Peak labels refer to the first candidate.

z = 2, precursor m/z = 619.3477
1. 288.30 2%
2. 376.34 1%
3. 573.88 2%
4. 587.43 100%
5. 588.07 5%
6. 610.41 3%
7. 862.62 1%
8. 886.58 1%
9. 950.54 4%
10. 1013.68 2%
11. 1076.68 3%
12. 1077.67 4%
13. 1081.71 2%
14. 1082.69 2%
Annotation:
mz,ion
288.30,y2
376.34,b1
610.41,parent-H2O++
950.54,b7
Proposed peptide: [TMTpro]-AAVAM[Oxidation]GELR (fairly confident)
PTMs: a TMTpro tag on the N-terminus and oxidation on M5; Monoisotopic mass: 1236.6821 Da; Backbone bonds with an ion: 2 of 8; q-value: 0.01; Observed mass: 1236.681 Da; Order not fixed by the main ion series: A2-E7, L8-R9

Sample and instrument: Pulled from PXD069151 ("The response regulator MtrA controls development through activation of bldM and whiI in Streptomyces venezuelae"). Organism: Streptomyces venezuelae. Proteolytic enzyme: trypsin. For these measurements the instrument was Orbitrap Eclipse and fragmentation was done by CID. MS2 resolution: low (0.5 m/z tolerance).